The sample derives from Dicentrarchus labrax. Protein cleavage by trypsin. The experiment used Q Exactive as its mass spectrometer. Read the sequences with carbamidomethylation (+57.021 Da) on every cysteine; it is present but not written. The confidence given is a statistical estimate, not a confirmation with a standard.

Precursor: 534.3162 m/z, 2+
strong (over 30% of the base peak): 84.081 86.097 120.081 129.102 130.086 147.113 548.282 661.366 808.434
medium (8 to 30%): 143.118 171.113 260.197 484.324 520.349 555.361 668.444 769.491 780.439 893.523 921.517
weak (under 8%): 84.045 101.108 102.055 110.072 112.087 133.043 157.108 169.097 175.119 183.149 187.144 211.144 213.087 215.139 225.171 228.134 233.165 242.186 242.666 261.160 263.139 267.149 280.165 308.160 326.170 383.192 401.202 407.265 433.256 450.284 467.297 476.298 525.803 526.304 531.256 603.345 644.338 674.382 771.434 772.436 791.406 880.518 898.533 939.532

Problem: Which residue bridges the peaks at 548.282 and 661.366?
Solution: A residue mass of 113.084, that of leucine or isoleucine (L/I), matches the observed gap of 113.084.

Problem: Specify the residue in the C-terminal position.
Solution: Lysine, written K.

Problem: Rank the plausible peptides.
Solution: RLYDLFLK
Reliability: 99%

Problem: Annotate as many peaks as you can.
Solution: 147.113 (y1); 260.197 (y2); 407.265 (y3); 520.349 (y4); 433.256 (b3); 548.282 (b4); 661.366 (b5); 808.434 (b6); 921.517 (b7); 129.102 (y1-H2O); 130.086 (y1-NH3); 242.186 (y2-H2O); 531.256 (b4-NH3); 644.338 (b5-NH3); 791.406 (b6-NH3); 780.439 (a6); 893.523 (a7); 525.803 (prec-NH3 2+); 233.165 (internal-LF-CO); 261.160 (internal-LF); 84.081 (imm(K-NH3)); 86.097 (imm(L/I)); 101.108 (imm(K)); 112.087 (imm(R-NH3)); 120.081 (imm(F)); 526.304 (prec-NH3 2+ isotope)

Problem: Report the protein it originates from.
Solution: Succinate--CoA ligase [GDP-forming] subunit beta, mitochondrial (SUCLG2, A0A8P4GB30), residues 236 to 243.

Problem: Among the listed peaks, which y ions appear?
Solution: y1, y2, y3 and y4.

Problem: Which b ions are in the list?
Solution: b3, b4, b5, b6 and b7.

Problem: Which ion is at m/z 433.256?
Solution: The peak at m/z 433.256 is b3: the first 3 residues (RLY), charge 1+.